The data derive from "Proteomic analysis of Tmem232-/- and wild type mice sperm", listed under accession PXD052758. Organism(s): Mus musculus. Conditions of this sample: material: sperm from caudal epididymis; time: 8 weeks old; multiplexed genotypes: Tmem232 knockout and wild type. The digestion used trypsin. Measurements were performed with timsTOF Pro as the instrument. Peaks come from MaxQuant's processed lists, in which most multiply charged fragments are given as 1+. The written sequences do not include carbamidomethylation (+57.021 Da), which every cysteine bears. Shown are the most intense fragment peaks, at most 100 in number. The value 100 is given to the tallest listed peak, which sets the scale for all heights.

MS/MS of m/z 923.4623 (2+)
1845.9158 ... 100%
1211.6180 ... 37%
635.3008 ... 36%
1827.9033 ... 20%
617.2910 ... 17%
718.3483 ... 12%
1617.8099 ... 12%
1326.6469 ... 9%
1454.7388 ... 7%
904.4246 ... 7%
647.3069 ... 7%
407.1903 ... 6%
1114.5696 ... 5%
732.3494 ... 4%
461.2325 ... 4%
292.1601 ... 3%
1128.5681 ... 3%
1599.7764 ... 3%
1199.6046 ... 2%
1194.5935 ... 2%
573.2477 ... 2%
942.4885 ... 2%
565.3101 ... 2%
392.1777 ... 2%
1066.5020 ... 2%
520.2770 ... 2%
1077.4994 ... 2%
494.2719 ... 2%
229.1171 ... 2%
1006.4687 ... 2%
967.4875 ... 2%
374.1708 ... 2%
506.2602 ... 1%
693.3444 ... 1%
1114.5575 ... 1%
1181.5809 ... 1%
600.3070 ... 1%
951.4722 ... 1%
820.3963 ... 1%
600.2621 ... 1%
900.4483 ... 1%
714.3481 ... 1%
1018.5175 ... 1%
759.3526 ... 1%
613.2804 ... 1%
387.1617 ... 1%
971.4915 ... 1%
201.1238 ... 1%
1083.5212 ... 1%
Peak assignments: 461.2325 = y4, 647.3069 = y5, 718.3483 = y6, 904.4246 = y7, 1114.5696 = y9, 1211.6180 = y10, 1326.6469 = y11, 1454.7388 = y12, 1617.8099 = y13, 229.1171 = b2, 392.1777 = b3, 520.2770 = b4, 635.3008 = b5, 732.3494 = b6, 942.4885 = b8, 1128.5681 = b9, 1199.6046 = b10, 600.3070 = b10^2, 693.3444 = b11^2, 1194.5935 = y10-17, 1599.7764 = y13-18, 374.1708 = b3-18, 617.2910 = b5-18, 714.3481 = b6-18, 1181.5809 = b10-18, 201.1238 = a2, 1845.9158 = precursor, 387.1617 = internal-AWE, 407.1903 = internal-YKD, 494.2719 = internal-PPLW, 506.2602 = internal-VYKD, 565.3101 = internal-PPLWA
Sequences that fit:
1. EVYKDPPLWAWEANK (prob. 0.99)
PTMs: none
Molecular formula: C88H124N20O24
Precursor error: +0.2 ppm
Share of listed intensity explained: 87%
Bonds covered: 9 of 14
Species: Mus musculus
Order taken from the database: E1-V2, P7-L8, E12-K15